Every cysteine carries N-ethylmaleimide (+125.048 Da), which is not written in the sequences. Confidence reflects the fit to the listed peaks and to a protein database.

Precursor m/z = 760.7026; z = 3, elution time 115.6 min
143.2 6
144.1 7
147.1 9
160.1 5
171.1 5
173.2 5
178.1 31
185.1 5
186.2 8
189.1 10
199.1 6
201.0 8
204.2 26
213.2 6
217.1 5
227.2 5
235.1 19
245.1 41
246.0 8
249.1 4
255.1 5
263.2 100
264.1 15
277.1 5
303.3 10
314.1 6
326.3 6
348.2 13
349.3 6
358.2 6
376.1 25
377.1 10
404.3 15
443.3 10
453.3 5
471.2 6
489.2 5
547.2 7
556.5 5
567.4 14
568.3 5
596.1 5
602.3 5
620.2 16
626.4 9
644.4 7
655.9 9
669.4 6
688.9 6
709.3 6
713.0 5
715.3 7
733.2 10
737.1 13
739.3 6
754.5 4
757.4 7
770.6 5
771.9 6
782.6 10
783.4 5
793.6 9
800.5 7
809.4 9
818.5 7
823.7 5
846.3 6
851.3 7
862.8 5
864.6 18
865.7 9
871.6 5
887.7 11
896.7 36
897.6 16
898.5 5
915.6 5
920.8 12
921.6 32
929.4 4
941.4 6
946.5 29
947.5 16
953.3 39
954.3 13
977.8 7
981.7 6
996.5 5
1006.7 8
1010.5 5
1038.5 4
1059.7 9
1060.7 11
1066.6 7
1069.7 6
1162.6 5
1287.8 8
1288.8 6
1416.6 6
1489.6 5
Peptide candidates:
1) [+42.0106]-YGIICM[+15.9949]EDLIHEIYTVGK: moderate, 75%
Observed mass: 2279.086 Da
Assignments:
263.2  b(2)
245.1  b(2)-18 or b(4)^2
953.3  y(15)^2
896.7  y(14)^2
178.1  a(1)
946.5  y(8)
204.2  y(2)
376.1  b(3)
235.1  a(2)
947.5  y(8) M+1
404.3  y(4)
567.4  y(5)
348.2  a(3) or y(9)-18^3
887.7  y(14)-18^2
303.3  y(3)
782.6  y(13)^2
1059.7  y(9)
147.1  y(1)
809.4  y(7)
1287.8  y(11)
186.2  y(2)-18
644.4  y(11)^2
1288.8  y(11) M+1
602.3  b(9)-18^2
568.3  y(5) M+1

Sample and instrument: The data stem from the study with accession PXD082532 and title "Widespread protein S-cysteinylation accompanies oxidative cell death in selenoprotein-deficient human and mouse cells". The study covers Homo sapiens and Mus musculus. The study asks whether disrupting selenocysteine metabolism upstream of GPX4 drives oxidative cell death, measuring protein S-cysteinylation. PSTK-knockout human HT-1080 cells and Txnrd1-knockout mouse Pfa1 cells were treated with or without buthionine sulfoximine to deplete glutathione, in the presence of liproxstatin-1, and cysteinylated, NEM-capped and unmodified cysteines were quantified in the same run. Sample conditions: extract: in-gel tryptic digest. Proteolysis: trypsin. Instrument and fragmentation method: Orbitrap Fusion Lumos, HCD. The fragment scans are low resolution (about ±0.5 m/z).